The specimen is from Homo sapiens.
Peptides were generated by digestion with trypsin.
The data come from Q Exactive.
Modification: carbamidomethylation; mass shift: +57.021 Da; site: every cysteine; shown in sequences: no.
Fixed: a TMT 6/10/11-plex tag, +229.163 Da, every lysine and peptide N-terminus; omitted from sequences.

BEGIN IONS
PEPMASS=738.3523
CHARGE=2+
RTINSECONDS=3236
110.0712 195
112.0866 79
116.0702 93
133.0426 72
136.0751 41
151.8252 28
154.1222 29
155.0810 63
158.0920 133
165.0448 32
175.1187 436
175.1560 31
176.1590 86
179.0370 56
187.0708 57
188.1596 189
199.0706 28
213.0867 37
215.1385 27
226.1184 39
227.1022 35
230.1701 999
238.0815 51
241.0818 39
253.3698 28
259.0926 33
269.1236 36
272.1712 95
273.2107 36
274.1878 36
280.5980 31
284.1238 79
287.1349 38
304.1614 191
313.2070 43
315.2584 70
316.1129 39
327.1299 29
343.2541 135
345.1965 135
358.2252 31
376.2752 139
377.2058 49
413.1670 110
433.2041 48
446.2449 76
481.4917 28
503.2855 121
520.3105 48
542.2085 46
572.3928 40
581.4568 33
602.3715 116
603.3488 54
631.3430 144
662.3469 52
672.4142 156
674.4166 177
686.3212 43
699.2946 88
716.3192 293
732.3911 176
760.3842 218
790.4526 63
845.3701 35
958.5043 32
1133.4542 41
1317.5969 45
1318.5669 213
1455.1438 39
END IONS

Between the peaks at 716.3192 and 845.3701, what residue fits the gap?
The step is 129.0509; glutamate (E) has residue mass 129.0426 and matches it.

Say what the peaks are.
immonium R-NH3 at 112.0866 | immonium C(cam) at 133.0426 | y1-NH3+ at 158.0920 | y1+ at 175.1187 | tag ion at 230.1701 | int. EPG at 284.1238 | y2-NH3+ at 287.1349 | y2+ at 304.1614 | a1+ at 315.2584 | int. GEE at 316.1129 | b1+ at 343.2541 | int. EPGE at 413.1670 | y3+ at 433.2041 | b2+ at 503.2855 | int. PGEEE at 542.2085 | a3+ at 603.3488 | b3+ at 631.3430 | y6-NH3+ at 699.2946 | y6+ at 716.3192 | a4+ at 732.3911 | b4+ at 760.3842 | y7+ at 845.3701 | y9+ at 1133.4542

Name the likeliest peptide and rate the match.
LCQEPGEEER
Assignment confidence: 0.99
Runners-up: none

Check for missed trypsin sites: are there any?
Missed sites: 0.